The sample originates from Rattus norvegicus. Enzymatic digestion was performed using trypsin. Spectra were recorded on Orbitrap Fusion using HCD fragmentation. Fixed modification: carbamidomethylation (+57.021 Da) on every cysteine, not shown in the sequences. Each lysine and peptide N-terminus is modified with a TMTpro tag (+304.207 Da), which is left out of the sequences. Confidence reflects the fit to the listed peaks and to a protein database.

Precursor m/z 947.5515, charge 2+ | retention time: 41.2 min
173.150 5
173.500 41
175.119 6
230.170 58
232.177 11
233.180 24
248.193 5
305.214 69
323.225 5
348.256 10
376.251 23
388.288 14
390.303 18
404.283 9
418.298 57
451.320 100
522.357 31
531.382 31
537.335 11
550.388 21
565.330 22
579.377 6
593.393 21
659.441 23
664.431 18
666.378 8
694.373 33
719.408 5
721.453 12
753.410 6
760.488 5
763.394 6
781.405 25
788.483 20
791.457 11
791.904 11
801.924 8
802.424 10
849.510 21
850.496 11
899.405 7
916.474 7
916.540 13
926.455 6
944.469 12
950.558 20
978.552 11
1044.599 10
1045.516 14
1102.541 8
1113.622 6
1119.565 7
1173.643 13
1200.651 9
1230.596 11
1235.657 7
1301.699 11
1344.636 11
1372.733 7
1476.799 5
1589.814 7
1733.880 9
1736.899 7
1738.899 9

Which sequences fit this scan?
LLQEQQEQAAK [99%]

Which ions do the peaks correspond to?
451.320 y1+ +K
522.357 y2+ +A
593.393 y3+ +A
721.453 y4+ +Q
850.496 y5+ +E
978.552 y6+ +Q
1235.657 y8+ +EQ
1476.799 y10+ +LQ
418.298 b1+ +L
531.382 b2+ +L
659.441 b3+ +Q
788.483 b4+ +E
916.540 b5+ +Q
1044.599 b6+ +Q
1173.643 b7+ +E
1301.699 b8+ +Q
1372.733 b9+ +A
390.303 a1+
760.488 a4+
305.214 whole tag